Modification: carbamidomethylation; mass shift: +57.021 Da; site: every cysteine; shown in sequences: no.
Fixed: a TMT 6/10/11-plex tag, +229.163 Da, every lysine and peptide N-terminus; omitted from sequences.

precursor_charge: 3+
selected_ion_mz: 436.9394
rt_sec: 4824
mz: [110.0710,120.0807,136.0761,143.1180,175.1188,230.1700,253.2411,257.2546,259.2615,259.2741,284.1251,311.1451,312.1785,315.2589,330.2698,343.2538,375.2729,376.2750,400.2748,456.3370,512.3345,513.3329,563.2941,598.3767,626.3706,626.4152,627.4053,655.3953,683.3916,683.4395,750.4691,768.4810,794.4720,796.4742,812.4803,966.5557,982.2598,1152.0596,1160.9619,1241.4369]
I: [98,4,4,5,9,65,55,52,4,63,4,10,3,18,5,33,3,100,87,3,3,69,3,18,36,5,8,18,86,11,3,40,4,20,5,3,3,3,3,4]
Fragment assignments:
376.28 → y1
513.33 → y2
626.42 → y3
683.44 → y4
812.48 → y5
966.56 → y7
343.25 → b1
400.27 → b2
626.37 → b4
683.39 → b5
796.47 → b6
794.47 → y5-H2O
315.26 → a1
598.38 → a4
655.40 → a5
768.48 → a6
284.13 → GPE internal
110.07 → Imm-H
230.17 → tag ion
Matches:
1. IGPEGLHK: almost certain, 99%
PTMs: only the fixed ones | Theoretical neutral mass: 1307.7967 Da | Protein: Inosine triphosphate pyrophosphatase (MGAL_10B078439, A0A8B6HH69) | Position in protein: 430-437

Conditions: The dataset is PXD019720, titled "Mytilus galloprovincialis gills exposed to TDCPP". The biological source of the sample is Mytilus galloprovincialis. Sample conditions: run type: fraction series; material: gills; mixed conditions: control, solvent control (acetone) and TDCPP 10 µg/L at 7 and 28 days; extract: high pH reversed-phase peptide fraction; fraction: fraction 5. Proteolytic enzyme: trypsin. Acquisition instrument: LTQ Orbitrap Elite.